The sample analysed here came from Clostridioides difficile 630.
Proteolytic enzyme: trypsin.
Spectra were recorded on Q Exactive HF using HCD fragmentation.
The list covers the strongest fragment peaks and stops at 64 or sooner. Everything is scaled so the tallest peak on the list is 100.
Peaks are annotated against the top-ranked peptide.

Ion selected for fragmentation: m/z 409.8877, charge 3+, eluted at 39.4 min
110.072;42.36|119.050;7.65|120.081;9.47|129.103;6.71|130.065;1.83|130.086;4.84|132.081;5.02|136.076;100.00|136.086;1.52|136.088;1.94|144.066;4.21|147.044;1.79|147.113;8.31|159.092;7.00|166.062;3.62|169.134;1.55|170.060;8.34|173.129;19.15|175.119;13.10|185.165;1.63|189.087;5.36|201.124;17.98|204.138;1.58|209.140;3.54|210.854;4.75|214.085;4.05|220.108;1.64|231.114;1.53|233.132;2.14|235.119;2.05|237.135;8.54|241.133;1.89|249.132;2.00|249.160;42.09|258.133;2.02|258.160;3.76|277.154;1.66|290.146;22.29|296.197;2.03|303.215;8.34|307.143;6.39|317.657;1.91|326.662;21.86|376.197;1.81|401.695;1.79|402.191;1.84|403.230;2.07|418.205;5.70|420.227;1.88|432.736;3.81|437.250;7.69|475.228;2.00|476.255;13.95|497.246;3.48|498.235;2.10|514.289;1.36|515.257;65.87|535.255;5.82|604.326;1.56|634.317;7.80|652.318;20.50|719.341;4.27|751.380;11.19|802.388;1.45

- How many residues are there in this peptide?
  It has 10 residues.

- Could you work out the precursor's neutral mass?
  M = (m/z − 1.00728) × 3 = 1226.641 Da.

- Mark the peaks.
  H immonium 110.07
Y immonium 136.08
int(IS-CO) 173.13
y(1) 175.12
int(IS) 201.12
int(VH-CO) 209.14
int(HP) 235.12
int(VH) 237.14
a(2) 249.16
y(4)++ 258.13
b(2) 277.15
y(2) 290.15
y(5)++ 326.66
y(6)++ 376.20
y(3) 418.21
y(7)++ 432.74
int(SLVH) 437.25
y(8)++ 476.26
y(4)-H2O 497.25
y(4)-NH3 498.24
y(4) 515.26
y(5) 652.32
y(6) 751.38

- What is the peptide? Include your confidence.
  YISLVHPQN(deam)R [firm, 98%]

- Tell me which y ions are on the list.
  y1, y2, y3, y4, y5, y6, y7 and y8.